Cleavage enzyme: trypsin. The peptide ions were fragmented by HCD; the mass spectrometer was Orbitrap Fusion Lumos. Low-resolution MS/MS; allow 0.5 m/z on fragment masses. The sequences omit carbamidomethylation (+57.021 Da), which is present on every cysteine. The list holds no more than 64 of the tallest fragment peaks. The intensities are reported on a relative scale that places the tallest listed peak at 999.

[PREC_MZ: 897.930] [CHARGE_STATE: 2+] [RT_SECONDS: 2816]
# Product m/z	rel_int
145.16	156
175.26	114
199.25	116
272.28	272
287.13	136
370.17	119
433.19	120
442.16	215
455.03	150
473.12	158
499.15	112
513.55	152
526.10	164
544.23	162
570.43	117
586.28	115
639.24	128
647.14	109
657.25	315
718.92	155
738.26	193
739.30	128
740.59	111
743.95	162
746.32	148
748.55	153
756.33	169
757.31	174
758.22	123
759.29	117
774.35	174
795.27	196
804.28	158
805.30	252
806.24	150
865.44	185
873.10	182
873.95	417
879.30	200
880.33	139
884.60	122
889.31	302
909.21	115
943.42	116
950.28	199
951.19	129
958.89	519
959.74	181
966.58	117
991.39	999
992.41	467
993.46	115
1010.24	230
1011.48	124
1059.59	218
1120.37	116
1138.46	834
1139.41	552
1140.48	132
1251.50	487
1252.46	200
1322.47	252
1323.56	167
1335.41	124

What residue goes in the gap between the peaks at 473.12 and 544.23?
The step is 71.11; alanine (A) has residue mass 71.04 and matches it.

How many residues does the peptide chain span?
The peptide is 18 residues long.

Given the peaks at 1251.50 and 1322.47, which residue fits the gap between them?
The two peaks differ by 70.97; this matches alanine (A), residue mass 71.04.

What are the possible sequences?
ASGAGEALFGEGTTLEER, 99%

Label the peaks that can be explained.
ion	m/z
y3	433.19
y5	647.14
y7	805.30
y9	991.39
y10	1138.46
y11	1251.50
y12	1322.47
b4	287.13
b6	473.12
b7	544.23
b8	657.25
b9	804.28
b6-H2O	455.03
b7-H2O	526.10
b8-H2O	639.24
parent-H2O++	889.31
y7 iso1	806.24
y9 iso1	992.41
y10 iso1	1139.41
y11 iso1	1252.46
y12 iso1	1323.56

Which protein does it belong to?
Collagen alpha-1(XII) chain (COL12A1, A0A4X1UX90), residues 889 to 906; the same sequence is also encoded elsewhere (other genes: 2).

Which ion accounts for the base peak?
The peak at m/z 991.39 belongs to y9, i.e. the last 9 residues (GEGTTLEER), charge 1+.

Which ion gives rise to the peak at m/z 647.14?
You are looking at y5 at m/z 647.14, which corresponds to the last 5 residues (TLEER), charge 1+.